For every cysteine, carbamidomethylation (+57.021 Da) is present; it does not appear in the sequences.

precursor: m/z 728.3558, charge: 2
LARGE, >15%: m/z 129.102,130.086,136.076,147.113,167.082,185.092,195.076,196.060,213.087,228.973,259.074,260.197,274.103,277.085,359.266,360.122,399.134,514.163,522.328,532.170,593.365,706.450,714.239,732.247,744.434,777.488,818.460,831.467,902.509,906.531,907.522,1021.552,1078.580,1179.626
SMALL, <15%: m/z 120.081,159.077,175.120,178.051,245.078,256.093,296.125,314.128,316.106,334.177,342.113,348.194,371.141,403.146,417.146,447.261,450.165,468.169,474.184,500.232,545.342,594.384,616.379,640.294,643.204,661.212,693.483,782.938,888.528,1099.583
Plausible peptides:
#1 EM[+15.9949]TGDEALAYVLK, probability 0.99
Modifications: oxidation on M2
Error: +0.5 ppm
Share of listed intensity explained: 65%
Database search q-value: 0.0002
Order taken from the database: E1-M2
Fragment ions: y1-18 129.10, y1-17 130.09, immonium Y 136.08, y1 147.11, TG internal 159.08, b2-64 213.09, DE internal 245.08, TGD-18 internal 256.09, b2-18 259.07, y2 260.20, TGD internal 274.10, b2 277.09, AYV internal 334.18, LAY internal 348.19, y3 359.27, b3-18 360.12, TGDE internal 403.15, b4-18 417.15, LAYV internal 447.26, y4 522.33, b5-18 532.17, y5 593.37, b6-18 661.21, y6 706.45, b7-18 732.25, y7 777.49, y8 906.53, y9 1021.55, y10 1078.58, y11 1179.63
Probable co-eluting peptide: KRPIVVVQSEDELAAINM[+15.9949]ASGAALTGVR (4+, m/z 728.65): y1 175.12, y5 545.34, y6 616.38, y8 744.43, y9 831.47, y10 902.51

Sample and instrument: Experimental condition: organism: Metallosphaera javensis and Candidatus Micrarchaeota ARM-1; material: whole cells; treatment: co-culture with symbiont ARM-1. Peptides were generated by digestion with trypsin. Fragmentation was carried out by HCD, with Orbitrap Exploris 480 as the instrument.